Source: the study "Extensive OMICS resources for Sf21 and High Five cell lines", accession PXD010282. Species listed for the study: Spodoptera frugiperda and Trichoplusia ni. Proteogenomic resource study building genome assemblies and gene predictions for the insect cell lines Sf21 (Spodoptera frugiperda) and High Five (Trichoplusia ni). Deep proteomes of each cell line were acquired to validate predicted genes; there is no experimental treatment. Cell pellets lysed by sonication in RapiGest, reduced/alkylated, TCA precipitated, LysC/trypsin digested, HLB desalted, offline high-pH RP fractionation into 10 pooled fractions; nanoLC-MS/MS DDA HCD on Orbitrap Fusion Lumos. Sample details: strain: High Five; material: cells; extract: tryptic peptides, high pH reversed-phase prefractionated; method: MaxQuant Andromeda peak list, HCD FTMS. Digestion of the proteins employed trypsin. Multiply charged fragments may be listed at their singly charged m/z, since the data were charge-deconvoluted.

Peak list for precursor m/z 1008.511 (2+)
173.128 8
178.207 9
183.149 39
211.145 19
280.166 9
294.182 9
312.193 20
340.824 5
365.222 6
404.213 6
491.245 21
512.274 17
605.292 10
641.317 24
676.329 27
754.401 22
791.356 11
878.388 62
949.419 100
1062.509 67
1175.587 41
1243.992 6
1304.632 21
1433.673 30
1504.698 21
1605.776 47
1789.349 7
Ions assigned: 404.213 [y3 +QEK], 491.245 [y4 +S], 605.292 [y5 +N], 676.329 [y6 +A], 791.356 [y7 +D], 878.388 [y8 +S], 949.419 [y9 +A], 1062.509 [y10 +L], 1175.587 [y11 +L], 1304.632 [y12 +E], 1433.673 [y13 +E], 1504.698 [y14 +A], 1605.776 [y15 +T], 280.166 [b3-H2O], 173.128 [a2], 183.149 [internal PI-CO], 211.145 [internal PI], 294.182 [internal TPI-H2O], 312.193 [internal TPI], 512.274 [internal PITAE], 641.317 [internal PITAEE]
Sequences that fit:
#1 VTPITAEELLASDANSQEK (confident)
Modified residues: none
Elemental formula: C85H142N22O34
Monoisotopic mass: 2015.0059 Da
Matched intensity: 92%
Bond coverage: 13 of 18
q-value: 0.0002
Measured neutral mass: 2015.007 Da
Residues whose order the peaks leave open: V1-I4, Q17-K19